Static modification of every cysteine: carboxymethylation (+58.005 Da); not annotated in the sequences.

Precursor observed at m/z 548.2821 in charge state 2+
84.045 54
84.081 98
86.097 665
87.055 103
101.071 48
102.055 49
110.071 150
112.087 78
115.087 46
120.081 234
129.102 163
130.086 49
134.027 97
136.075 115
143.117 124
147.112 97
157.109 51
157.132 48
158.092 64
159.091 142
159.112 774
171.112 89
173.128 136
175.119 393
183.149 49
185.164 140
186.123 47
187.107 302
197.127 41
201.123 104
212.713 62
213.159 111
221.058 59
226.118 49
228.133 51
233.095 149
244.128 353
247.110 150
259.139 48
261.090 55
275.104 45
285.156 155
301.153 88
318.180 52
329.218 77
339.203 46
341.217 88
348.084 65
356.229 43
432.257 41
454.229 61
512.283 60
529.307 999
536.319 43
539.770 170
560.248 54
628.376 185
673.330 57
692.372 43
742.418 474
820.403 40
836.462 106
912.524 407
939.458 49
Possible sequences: {"RLCEIFTR": "confident, 99%"}
Modifications: only the fixed ones
Chemical formula: C47H78N14O14S
Monoisotopic mass: 1094.5543 Da
Observed mass: 1094.550 Da
What each peak is: {"84.05": "immonium E-H2O", "86.10": "immonium L/I", "102.06": "immonium E", "112.09": "immonium R-NH3", "120.08": "immonium F", "157.11": "y1-H2O", "158.09": "y1-NH3", "175.12": "y1", "259.14": "y2-NH3", "536.32": "y4", "539.77": "parent-NH3++", "560.25": "b4", "673.33": "b5", "820.40": "b6", "939.46": "y7"}

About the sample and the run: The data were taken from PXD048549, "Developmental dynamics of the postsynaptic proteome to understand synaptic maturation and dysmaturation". The study's record names Callithrix jacchus and Mus musculus. Conditions of this sample: health: normal; time: adult; extract: postsynaptic density fraction. enzyme=trypsin. The spectra come from Q Exactive HF-X, and fragmentation was by HCD.